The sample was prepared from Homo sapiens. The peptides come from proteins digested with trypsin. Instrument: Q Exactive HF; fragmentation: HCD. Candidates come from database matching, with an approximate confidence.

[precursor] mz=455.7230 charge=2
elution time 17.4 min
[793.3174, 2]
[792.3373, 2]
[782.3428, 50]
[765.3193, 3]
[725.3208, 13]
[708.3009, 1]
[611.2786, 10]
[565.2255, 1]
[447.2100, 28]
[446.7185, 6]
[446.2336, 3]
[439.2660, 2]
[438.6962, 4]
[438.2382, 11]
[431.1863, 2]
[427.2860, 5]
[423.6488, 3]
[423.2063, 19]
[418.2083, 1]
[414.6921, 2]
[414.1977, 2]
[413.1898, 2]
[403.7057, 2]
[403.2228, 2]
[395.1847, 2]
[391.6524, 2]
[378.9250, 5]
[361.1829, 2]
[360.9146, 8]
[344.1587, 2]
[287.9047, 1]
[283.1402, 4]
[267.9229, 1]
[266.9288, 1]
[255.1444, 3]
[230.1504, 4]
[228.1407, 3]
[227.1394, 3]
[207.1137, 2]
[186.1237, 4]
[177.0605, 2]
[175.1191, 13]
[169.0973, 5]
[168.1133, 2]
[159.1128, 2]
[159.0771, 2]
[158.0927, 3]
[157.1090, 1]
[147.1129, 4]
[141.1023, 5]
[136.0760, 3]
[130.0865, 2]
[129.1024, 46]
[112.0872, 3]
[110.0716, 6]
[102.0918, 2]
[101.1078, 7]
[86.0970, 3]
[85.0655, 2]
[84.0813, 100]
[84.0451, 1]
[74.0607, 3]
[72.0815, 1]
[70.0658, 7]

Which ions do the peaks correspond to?
immonium K-NH3 84.0813, a1 101.1078, immonium R-NH3 112.0872, immonium Y 136.0760, y1-H2O 157.1090, y1-NH3 158.0927, b2-H2O 168.1133, b2-NH3 169.0973, y1 175.1191, b2 186.1237, b3-NH3 283.1402, y2-NH3 344.1587, y2 361.1829, y3-NH3 431.1863, parent-H2O++ 446.7185, parent-NH3++ 447.2100, y4 611.2786, y5-NH3 708.3009, y5 725.3208, y6-NH3 765.3193, y6 782.3428

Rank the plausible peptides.
  KGNYSE(+57.02)R - high

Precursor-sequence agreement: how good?
The theoretical value, m/z 455.7225, yields a relative error of +1.1 ppm.